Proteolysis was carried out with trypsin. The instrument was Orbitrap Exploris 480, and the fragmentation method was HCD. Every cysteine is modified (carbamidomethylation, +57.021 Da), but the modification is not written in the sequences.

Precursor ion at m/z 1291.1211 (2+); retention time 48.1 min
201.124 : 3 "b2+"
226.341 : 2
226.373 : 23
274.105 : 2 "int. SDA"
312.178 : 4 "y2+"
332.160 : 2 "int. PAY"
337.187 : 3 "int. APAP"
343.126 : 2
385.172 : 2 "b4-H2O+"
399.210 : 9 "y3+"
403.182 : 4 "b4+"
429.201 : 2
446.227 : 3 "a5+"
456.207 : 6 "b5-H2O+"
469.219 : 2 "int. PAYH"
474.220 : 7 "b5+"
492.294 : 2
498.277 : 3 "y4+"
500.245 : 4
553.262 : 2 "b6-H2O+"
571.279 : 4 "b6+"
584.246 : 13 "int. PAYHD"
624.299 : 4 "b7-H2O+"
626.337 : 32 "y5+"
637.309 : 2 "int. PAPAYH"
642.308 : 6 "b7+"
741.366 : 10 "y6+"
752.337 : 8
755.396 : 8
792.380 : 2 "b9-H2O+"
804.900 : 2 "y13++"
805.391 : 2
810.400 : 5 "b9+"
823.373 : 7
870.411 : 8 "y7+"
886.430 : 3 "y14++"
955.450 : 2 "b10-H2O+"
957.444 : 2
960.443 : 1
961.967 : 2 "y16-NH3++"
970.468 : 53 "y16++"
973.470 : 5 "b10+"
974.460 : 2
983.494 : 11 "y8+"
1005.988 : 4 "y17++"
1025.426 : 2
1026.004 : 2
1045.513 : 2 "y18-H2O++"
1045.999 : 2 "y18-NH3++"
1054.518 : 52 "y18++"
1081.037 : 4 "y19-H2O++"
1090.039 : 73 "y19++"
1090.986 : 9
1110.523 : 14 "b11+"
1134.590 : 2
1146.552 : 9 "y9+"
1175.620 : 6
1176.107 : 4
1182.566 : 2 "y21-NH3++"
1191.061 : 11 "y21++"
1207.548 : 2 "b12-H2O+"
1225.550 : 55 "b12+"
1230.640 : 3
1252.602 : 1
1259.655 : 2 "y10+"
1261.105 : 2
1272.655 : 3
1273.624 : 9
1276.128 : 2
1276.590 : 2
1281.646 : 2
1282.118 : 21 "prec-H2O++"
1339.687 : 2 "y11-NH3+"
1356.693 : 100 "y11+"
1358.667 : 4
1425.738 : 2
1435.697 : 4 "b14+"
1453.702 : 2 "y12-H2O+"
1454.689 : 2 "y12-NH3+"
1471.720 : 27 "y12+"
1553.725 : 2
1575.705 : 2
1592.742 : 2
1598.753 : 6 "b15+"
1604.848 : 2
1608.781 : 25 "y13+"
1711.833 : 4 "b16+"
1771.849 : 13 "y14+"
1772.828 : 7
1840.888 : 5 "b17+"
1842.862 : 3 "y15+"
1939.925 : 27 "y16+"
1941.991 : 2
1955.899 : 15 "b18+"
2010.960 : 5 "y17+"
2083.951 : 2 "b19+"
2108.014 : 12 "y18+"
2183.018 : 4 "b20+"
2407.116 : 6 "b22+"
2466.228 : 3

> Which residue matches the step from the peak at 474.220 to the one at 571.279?
The spacing of 97.059 matches proline (P), whose residue mass is 97.053.

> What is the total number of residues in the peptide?
Residue count: 23.

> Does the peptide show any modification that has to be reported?
No, none to report.

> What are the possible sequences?
SISDAPAPAYHDPLYLEDQVSHR (confidence 99%)

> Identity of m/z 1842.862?
m/z 1842.862 = y15+; the last 15 residues (AYHDPLYLEDQVSHR), charge 1+.